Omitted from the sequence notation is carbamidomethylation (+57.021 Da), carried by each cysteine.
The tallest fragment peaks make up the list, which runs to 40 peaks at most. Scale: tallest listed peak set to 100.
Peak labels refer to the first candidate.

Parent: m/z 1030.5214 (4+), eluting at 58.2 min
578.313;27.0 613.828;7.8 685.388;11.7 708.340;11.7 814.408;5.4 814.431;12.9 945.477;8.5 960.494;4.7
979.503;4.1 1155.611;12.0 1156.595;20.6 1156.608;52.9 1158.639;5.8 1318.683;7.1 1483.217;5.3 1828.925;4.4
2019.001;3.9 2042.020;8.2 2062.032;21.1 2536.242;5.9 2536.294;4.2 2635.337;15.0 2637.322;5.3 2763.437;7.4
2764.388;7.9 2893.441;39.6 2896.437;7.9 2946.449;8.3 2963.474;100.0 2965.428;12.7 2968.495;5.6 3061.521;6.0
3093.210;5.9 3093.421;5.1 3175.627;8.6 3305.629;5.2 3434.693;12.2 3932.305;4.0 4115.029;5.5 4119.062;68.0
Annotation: 578.31 y10++, 613.83 y11++, 685.39 y6+, 814.43 y7+, 945.48 y8+, 1155.61 y10+, 1156.60 b10-H2O+, 2536.29 b22+, 2635.34 b23+, 2764.39 b24+, 2893.44 b25+, 2946.45 b26-H2O+, 3061.52 b27+, 3305.63 b29+, 3434.69 b30+, 4119.06 precursor+
ID: FSDNENLIIKFPDAEGNIKNYIVQ[Deamidated]EAPIMEPELQAK (prob. 0.30); or FSDNEN[Deamidated]LIIKFPDAEGNIKNYIVQEAPIMEPELQAK (prob. 0.10); or FSDNENLIIKFPDAEGNIKN[Deamidated]YIVQEAPIMEPELQAK (prob. 0.10); or FSDNENLIIKFPDAEGN[Deamidated]IKNYIVQEAPIMEPELQAK (prob. 0.10)
Too few site-determining ions to place the modification firmly.
Measured neutral mass: 4118.056 Da

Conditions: The sample was taken from Chryseobacterium nematophagum. Recorded for this sample: material: culture supernatant (secreted proteins); genotype: wild type; time: overnight culture; extract: TCA precipitation. Protease for the digest: trypsin. Data acquired on timsTOF HT.